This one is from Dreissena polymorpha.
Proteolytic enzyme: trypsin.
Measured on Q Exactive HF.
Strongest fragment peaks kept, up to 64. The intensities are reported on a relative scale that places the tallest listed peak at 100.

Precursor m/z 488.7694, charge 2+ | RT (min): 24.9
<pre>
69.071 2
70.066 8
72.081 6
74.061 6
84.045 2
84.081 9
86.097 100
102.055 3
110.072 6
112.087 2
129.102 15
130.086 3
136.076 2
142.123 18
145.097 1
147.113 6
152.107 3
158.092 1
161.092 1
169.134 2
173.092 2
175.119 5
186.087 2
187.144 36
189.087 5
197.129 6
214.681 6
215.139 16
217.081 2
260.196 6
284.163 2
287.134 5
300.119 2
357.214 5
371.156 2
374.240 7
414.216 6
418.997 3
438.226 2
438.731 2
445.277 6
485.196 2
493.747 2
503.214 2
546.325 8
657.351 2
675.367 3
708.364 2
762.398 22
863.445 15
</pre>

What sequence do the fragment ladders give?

For the precursor at m/z 488.7694 in charge state 2+, the neutral mass is 975.524 Da.

y ions: C-terminus first, starting mass water plus a proton (19.018):
y1 147.113: +128.095 = K
y2 260.196: +113.083 = L/I
y3 374.240: +114.044 = N
y4 445.277: +71.037 = A
y5 546.325: +101.048 = T
y6 675.367: +129.042 = E
y7 762.398: +87.031 = S
y8 863.445: +101.047 = T
The last y ion falls 113.09 short of MH+, which corresponds to L/I

Answer: the peptide is ITSETANLK, with calculated mass 975.524 Da. The ladders do not distinguish L from I.

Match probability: 0.99
Fragment ions: y1 at 147.113, y2 at 260.196, y3 at 374.240, y4 at 445.277, y5 at 546.325, y6 at 675.367, y7 at 762.398, y8 at 863.445, b2 at 215.139, y1-H2O at 129.102, y1-NH3 at 130.086, y3-NH3 at 357.214, y6-H2O at 657.351, b2-H2O at 197.129, b3-H2O at 284.163, a2 at 187.144, int. TA-CO at 145.097, int. AN-CO at 158.092, int. TS-CO at 161.092, int. TA at 173.092, int. AN at 186.087, int. TS at 189.087, int. SE at 217.081, int. TAN at 287.134, immonium T at 74.061, immonium E-H2O at 84.045, immonium K-NH3 at 84.081, immonium L/I at 86.097, immonium E at 102.055